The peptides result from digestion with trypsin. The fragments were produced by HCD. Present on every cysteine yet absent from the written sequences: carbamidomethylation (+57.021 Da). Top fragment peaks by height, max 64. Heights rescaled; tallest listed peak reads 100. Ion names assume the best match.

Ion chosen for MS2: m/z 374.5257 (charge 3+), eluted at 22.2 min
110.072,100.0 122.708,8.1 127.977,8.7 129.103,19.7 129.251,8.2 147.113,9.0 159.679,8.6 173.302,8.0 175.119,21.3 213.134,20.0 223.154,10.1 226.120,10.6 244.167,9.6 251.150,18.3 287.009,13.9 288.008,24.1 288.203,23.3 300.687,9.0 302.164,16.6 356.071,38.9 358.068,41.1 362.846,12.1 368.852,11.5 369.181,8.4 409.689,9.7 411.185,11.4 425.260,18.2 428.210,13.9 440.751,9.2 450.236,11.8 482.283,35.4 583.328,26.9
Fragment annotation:
y1 +R: 175.119
y2 +I: 288.203
y3 +H: 425.260
y3^2+: 213.134
y4 +G: 482.283
y5 +T: 583.328
b2 +HL: 251.150
b3 +C: 411.185
a2: 223.154
precursor-NH3^3+: 368.852
imm H: 110.072
Best candidate: HLCQTGHIR
P(correct): 99%
Other contenders: none
Formula: C46H76N18O13S; Precursor mass error: -0.6 ppm; Share of listed intensity explained: 50%; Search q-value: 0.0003; Precursor neutral mass: 1120.555 Da